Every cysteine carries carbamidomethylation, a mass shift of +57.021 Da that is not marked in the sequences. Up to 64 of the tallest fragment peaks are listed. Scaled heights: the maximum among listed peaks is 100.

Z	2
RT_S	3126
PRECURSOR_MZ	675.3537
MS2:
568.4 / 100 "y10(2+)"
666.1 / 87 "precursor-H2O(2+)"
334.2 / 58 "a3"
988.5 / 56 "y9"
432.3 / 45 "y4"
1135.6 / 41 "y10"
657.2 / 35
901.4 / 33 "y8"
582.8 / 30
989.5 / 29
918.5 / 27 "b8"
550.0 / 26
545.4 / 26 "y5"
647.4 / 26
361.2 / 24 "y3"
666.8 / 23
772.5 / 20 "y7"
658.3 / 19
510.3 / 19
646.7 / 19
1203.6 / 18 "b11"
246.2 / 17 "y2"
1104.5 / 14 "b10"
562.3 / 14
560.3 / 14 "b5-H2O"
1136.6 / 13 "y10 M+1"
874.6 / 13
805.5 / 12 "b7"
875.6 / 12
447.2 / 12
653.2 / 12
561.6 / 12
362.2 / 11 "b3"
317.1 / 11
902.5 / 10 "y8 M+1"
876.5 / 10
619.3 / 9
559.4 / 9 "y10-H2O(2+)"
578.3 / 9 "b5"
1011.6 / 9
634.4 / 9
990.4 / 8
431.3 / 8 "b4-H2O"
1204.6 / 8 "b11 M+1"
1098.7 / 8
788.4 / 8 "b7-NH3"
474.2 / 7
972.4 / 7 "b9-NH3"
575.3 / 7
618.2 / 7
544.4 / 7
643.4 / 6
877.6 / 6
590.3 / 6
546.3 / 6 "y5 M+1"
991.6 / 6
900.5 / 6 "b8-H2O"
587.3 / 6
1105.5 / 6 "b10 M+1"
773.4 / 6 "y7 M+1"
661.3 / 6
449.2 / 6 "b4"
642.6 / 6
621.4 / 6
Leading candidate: DVFSENLLADVK
Conf.: 99%
Calculated monoisotopic mass: 1348.6874 Da
Precursor error: +4.0 ppm

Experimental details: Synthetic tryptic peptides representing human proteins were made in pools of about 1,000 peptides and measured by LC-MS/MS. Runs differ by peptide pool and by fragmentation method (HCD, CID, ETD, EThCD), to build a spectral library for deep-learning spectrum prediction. The sample: run type: standard; material: synthetic tryptic peptide pool. For these measurements the instrument was Orbitrap Fusion ETD and fragmentation was done by CID. Expect fragment mass errors of up to 0.5 m/z. The peptides are synthetic standards.